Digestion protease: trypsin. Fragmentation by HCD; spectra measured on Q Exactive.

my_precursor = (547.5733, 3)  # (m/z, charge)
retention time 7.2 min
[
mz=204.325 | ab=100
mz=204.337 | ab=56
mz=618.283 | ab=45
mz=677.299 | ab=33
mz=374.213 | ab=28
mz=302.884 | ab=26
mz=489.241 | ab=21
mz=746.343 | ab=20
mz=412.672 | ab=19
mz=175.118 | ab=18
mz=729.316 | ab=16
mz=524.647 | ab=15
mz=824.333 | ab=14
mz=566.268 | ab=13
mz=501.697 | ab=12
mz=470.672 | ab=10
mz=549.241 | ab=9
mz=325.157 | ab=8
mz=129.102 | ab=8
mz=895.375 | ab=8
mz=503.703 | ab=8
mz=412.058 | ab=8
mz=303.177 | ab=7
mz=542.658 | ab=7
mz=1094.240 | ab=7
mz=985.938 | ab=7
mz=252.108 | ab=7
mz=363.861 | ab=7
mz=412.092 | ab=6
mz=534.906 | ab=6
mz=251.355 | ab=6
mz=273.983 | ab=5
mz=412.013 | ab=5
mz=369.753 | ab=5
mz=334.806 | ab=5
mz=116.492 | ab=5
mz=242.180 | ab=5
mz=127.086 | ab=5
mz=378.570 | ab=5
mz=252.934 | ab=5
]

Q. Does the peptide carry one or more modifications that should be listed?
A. Yes, it is modified: cyclisation to pyroglutamate on the N-terminus and oxidation on M7.

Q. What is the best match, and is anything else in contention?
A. (pyro)-QSVNHQM(ox)AQEDAQR
Probability correct: 0.99

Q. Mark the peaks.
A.
m/z 175.118: y1
m/z 252.108: int NH
m/z 303.177: y2
m/z 374.213: y3
m/z 412.672: b7^2
m/z 489.241: y4
m/z 503.703: b9-NH3^2
m/z 549.241: b5
m/z 618.283: y5
m/z 677.299: b6
m/z 729.316: y6-NH3
m/z 746.343: y6
m/z 824.333: b7
m/z 895.375: b8